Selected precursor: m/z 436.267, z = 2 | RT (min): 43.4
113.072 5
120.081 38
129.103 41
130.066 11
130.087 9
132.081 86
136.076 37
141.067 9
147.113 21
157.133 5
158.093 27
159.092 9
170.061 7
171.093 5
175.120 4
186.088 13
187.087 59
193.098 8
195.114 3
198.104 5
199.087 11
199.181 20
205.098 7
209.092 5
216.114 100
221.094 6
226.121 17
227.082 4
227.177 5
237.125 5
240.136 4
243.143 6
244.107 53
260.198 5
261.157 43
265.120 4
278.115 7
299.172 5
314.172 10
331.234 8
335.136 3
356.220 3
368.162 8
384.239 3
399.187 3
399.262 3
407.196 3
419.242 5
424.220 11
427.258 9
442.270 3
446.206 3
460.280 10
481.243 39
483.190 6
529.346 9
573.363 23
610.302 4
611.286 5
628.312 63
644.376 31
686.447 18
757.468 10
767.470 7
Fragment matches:
129.103: y1-H2O
130.087: y1-NH3
147.113: y1
158.093: a2
186.088: b2
260.198: y2
299.172: b3
331.234: y3
427.258: prec-H2O++
442.270: y4-H2O
460.280: y4
573.363: y5
686.447: y6
Putative IDs:
- NALLEAIK - 99%
Molecular formula: C39H70N10O12
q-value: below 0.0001
Species: Saccharomyces cerevisiae
Measured neutral mass: 870.519 Da
Residues whose order the peaks leave open: N1-A2

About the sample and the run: Organism of origin: Saccharomyces cerevisiae. Sample conditions: material: mitochondria; genotype: wild type; method: Orbitrap Exploris 480, DDA positive mode. Digestion was done with trypsin. Acquired with HCD fragmentation.